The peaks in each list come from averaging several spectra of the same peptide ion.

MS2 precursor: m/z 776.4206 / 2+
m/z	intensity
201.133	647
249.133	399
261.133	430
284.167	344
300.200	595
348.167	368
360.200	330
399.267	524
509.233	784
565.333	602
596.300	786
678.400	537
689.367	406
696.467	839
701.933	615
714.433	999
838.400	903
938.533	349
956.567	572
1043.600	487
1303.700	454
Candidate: TVVVTTILESPYVM
Assignment confidence: 90%
Molecular formula: C71H118N14O22S; Monoisotopic mass: 1550.8266 Da; Matched intensity: 51%; Bond coverage: 6 of 13; Protein match: Glutamate receptor 2 (Gria2, P19491); Location: 415-428; Order taken from the database: T1-V3, T5-I7, L8-E9, P11-Y12, V13-M14
Ion assignments: 249.133 is y2, 509.233 is y4, 838.400 is y7, 300.200 is b3, 399.267 is b4, 714.433 is b7, 956.567 is b9, 1043.600 is b10, 1303.700 is b12, 938.533 is b9-H2O

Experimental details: The sample material stems from Rattus norvegicus. Fragmented by CID.